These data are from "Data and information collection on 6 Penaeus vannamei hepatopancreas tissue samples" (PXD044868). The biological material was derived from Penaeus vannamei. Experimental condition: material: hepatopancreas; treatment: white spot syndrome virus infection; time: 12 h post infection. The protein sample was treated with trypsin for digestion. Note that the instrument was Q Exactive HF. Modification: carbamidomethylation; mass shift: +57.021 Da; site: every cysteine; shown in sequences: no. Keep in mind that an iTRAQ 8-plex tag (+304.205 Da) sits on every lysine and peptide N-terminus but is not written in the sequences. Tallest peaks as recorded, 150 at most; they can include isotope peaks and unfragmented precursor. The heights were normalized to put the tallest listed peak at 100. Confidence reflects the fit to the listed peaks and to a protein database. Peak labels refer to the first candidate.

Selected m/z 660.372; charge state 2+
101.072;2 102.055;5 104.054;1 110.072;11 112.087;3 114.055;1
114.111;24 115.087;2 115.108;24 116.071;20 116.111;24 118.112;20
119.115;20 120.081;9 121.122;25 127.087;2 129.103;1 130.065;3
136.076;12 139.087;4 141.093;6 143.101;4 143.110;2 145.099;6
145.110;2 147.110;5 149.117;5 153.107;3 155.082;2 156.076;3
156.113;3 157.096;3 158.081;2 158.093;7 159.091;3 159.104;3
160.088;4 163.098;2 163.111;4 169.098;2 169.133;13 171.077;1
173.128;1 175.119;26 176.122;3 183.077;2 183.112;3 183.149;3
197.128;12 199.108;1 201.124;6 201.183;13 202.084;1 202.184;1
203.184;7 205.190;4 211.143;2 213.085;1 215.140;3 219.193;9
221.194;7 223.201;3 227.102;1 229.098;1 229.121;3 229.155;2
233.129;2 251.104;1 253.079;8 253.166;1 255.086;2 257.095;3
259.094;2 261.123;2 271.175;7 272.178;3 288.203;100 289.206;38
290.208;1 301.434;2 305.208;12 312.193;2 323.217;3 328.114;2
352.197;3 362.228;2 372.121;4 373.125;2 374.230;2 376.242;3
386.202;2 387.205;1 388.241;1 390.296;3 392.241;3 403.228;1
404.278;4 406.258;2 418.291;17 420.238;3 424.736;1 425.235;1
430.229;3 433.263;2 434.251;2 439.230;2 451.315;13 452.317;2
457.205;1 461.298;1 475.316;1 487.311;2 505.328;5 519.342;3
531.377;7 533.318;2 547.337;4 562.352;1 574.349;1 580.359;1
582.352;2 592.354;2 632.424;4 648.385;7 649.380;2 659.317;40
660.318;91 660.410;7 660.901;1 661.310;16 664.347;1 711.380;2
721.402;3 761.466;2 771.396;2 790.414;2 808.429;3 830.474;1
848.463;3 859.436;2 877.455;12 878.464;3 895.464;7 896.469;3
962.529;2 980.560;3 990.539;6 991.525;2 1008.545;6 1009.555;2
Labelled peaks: [(215.140, "y2 +VP"), (312.193, "y3 +P"), (392.241, "b1 +S"), (505.328, "b2 +I"), (592.354, "b3 +S"), (721.402, "b4 +E"), (808.429, "b5 +S"), (895.464, "b6 +S"), (1008.545, "b7 +L"), (197.128, "y2-H2O"), (487.311, "b2-H2O"), (574.349, "b3-H2O"), (790.414, "b5-H2O"), (877.455, "b6-H2O"), (990.539, "b7-H2O"), (102.055, "imm E"), (114.111, "reporter"), (115.108, "reporter"), (116.111, "reporter"), (118.112, "reporter"), (119.115, "reporter"), (121.122, "reporter"), (878.464, "b6-H2O M+1"), (896.469, "b6 M+1"), (1009.555, "b7 M+1")]
Proposed sequence: SISESSLPVP
Est. probability: 0.90
Modified residues: only the fixed ones
Formula: C51[13C]7H98N13[15N]O20
Explained intensity: 23%
Backbone bonds with an ion: 8 of 9
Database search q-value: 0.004
Taxon: Penaeus vannamei
Cleavage: one end was not made by the enzyme
Order not fixed by the main ion series: V9-P10